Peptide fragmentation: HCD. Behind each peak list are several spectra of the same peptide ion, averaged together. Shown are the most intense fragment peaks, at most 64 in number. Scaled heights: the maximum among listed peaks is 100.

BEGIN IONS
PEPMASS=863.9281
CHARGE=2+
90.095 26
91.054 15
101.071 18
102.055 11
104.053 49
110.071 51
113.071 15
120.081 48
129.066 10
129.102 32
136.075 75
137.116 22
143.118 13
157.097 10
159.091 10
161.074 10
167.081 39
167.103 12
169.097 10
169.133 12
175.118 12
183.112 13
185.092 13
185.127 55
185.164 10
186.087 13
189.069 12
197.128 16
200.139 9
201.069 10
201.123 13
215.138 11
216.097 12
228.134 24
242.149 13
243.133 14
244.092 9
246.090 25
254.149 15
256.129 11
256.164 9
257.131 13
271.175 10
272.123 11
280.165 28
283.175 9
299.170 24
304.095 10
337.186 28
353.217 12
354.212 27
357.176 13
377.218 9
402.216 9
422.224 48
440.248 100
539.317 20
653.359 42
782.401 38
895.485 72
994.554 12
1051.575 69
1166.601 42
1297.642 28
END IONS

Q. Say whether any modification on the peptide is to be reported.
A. Yes. To be listed: a heavy SILAC label on R17.

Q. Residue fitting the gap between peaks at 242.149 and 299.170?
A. Delta = 57.021; match: glycine (G) (residue mass 57.021).

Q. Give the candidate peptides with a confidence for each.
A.
1. AGLGMMDGVLENVPSAR[Label:13C(6)15N(4)] [0.99]

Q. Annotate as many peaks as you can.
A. 101.071 (a2), 102.055 (imm E), 104.053 (imm M), 129.066 (b2), 129.102 (int(GV-CO)), 157.097 (int(GV)), 161.074 (int(GM-CO)), 167.081 (int(PS-H2O)), 169.133 (int(VP-CO)), 185.092 (int(PS)), 185.127 (y1), 189.069 (int(GM)), 197.128 (int(VP)), 215.138 (int(LE-CO)), 216.097 (int(EN-CO)), 228.134 (int(GLG)), 242.149 (b3), 243.133 (int(LE)), 244.092 (int(EN)), 256.129 (int(PSA)), 256.164 (y2), 271.175 (a4), 272.123 (int(DGV)), 299.170 (b4), 304.095 (int(MDG)), 357.176 (int(LEN)), 440.248 (y4), 539.317 (y5), 653.359 (y6), 782.401 (y7), 895.485 (y8), 994.554 (y9), 1051.575 (y10), 1166.601 (y11), 1297.642 (y12)